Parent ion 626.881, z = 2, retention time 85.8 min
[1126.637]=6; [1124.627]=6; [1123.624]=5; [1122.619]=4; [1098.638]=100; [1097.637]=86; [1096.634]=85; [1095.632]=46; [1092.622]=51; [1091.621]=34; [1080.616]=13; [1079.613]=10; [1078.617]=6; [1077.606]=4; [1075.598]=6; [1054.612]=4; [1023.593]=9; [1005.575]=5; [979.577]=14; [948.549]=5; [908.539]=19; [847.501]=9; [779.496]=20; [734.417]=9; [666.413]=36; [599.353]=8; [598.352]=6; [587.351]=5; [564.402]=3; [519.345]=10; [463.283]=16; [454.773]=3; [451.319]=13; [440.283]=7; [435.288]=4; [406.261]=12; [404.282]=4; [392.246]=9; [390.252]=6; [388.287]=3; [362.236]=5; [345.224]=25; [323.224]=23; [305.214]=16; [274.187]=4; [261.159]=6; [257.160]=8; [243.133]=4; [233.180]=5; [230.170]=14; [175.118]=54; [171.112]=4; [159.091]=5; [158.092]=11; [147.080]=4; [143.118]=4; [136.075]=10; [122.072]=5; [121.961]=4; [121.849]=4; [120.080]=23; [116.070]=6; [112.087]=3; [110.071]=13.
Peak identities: 175.118 = y1 +R; 274.187 = y2 +V; 345.224 = y3 +A; 587.351 = y5 +LE; 734.417 = y6 +F; 847.501 = y7 +L; 406.261 = b1 +[TMTpro]-T; 519.345 = b2 +L; 666.413 = b3 +F; 779.496 = b4 +L; 908.539 = b5 +E; 979.577 = b6 +A; 158.092 = y1-NH3; 257.160 = y2-NH3; 112.087 = Imm-R-NH3; 120.080 = Imm-F; 305.214 = intact tag
Candidate sequences:
1. [TMTpro]-TLFLEAVR: 0.99
Molecular formula: C52[13C]7H98N12[15N]2O15 | Share of listed intensity explained: 29% | Cleavages seen: 7 of 7 | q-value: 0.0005 | Source protein: Protein diaphanous homolog 2 (DIAPH2, O60879) | Residues: 1000-1007 | Neutral mass: 1251.747 Da

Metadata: Origin (species): Homo sapiens. Enzyme used for proteolysis: trypsin. Instrument = Orbitrap Exploris 480; fragmentation = HCD.